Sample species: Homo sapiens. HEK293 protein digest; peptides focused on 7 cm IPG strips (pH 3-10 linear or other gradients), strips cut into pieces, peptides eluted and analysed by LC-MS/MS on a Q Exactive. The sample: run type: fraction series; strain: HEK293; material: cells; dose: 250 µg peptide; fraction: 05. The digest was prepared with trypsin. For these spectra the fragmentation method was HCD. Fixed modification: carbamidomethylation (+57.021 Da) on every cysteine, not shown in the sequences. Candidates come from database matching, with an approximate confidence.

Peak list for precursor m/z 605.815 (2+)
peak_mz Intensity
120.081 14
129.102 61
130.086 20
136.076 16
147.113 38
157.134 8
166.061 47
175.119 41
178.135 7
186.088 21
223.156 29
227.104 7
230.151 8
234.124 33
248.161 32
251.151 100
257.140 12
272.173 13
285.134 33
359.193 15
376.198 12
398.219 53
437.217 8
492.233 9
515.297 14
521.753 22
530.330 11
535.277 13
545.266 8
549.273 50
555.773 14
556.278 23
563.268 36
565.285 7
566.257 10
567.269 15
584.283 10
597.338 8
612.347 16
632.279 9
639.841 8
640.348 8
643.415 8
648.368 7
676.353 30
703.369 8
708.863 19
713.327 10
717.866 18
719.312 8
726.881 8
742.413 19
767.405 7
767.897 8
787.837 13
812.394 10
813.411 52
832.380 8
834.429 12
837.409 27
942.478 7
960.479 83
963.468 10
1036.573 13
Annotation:
| m/z | ion |
|---|---|
| 251.151 | b2 |
| 960.479 | y8 |
| 129.102 | y1-18 |
| 398.219 | b3 |
| 813.411 | y7 |
| 549.273 | y9^2+ |
| 147.113 | y1 |
| 563.268 | y5 |
| 285.134 | int. HF |
| 248.161 | y2 |
| 676.353 | y6 |
| 223.156 | a2 |
| 130.086 | y1-17 |
| 359.193 | y3-18 |
| 120.081 | imm. F |
| 535.277 | b4 |
| 834.429 | b7 |
| 257.140 | int. HF-28 |
| 963.468 | b8 |
| 492.233 | y4 |
| 437.217 | int. HIAD |
| 230.151 | y2-18 |
| 648.368 | b5 |
| 942.478 | y8-18 |
Shortlist:
  IHFHIADETK (prob. 99%)
Theoretical neutral mass: 1209.6142 Da
Backbone bonds with an ion: 9 of 9
Source protein: Ubiquitin carboxyl-terminal hydrolase 54 (USP54, Q70EL1)
Protein positions: 132-141
Organism: Homo sapiens
Measured neutral mass: 1209.615 Da